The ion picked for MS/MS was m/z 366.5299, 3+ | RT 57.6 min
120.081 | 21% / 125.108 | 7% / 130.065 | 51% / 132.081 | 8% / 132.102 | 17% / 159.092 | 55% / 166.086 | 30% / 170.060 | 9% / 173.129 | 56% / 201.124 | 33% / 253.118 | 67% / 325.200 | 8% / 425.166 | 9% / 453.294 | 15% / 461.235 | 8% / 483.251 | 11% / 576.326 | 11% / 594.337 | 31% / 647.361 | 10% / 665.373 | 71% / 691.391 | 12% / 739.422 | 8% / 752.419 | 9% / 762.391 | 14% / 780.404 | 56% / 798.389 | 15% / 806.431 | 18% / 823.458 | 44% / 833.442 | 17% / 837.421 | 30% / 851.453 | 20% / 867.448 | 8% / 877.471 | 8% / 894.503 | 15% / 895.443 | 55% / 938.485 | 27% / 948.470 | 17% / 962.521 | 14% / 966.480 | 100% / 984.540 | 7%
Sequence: APRKPDWDL, 99%
Intensity explained: 42%
Bond coverage: 5 of 8
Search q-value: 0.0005
Neutral mass: 1096.568 Da
Order not shown by the fragments: A1-R3, P5-D6
Ion assignments:
m/z 966.480: b8
m/z 665.373: b6
m/z 159.092: Imm-W
m/z 823.458: a7
m/z 594.337: int. PRKPD
m/z 938.485: a8
m/z 851.453: b7
m/z 833.442: b7-H2O
m/z 948.470: b8-H2O
m/z 132.102: y1
m/z 453.294: b4
m/z 647.361: b6-H2O
m/z 325.200: b3

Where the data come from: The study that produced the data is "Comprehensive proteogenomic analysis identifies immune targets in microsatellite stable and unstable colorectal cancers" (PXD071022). Sample from Homo sapiens. No protease digestion was performed before the peptides were measured. Analysis was carried out on Orbitrap Ascend.